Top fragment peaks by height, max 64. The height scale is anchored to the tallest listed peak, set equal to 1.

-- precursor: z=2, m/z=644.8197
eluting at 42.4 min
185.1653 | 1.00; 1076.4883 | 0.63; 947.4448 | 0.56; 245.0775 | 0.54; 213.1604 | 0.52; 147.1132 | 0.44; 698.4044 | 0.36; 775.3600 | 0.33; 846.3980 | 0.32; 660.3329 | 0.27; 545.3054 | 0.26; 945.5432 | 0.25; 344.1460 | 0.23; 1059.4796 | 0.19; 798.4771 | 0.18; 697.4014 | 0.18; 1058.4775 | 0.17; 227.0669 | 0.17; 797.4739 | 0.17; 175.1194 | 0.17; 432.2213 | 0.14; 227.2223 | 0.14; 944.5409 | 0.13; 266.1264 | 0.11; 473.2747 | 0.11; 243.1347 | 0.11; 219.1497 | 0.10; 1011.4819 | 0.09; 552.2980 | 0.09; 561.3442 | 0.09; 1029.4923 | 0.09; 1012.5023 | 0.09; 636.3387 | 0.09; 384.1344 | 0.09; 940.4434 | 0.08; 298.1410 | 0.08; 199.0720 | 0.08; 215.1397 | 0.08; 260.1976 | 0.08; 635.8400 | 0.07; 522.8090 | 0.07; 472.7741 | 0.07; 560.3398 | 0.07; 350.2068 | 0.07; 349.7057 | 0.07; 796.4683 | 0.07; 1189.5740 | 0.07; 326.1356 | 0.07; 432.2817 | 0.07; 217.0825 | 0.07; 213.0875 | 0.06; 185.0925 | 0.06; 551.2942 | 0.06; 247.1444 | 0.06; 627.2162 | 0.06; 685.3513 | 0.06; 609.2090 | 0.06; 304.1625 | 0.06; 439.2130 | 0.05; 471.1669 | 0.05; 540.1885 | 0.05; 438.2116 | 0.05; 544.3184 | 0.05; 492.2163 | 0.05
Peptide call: VLETADDIQER (0.90)
Mods: none
Error: -4.5 ppm
Matched intensity: 47%
Protein: Spectrin alpha chain, non-erythrocytic 1 (sptan1, A0A8M9PQF2)
Protein positions: 8-18
Protein's organism: Danio rerio
Order taken from the database: none
Assignments: 175.1194 y1, 304.1625 y2, 432.2213 y3, 545.3054 y4, 660.3329 y5, 775.3600 y6, 846.3980 y7, 947.4448 y8, 1076.4883 y9, 1189.5740 y10, 213.1604 b2, 1058.4775 y9-H2O, 185.1653 a2, 215.1397 LE-CO internal, 243.1347 LE internal, 1059.4796 y9-H2O M+1
Another precursor seems to contribute: EDVFVHQTAIK (2+, m/z 643.84): 147.1132 y1, 245.0775 b2, 260.1976 y2, 344.1460 b3, 432.2817 y4, 560.3398 y5, 697.4014 y6, 796.4683 y7

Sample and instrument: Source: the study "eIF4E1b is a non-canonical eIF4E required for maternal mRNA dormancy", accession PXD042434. The origin of the sample is Danio rerio. Digest: trypsin. Fragmentation | HCD.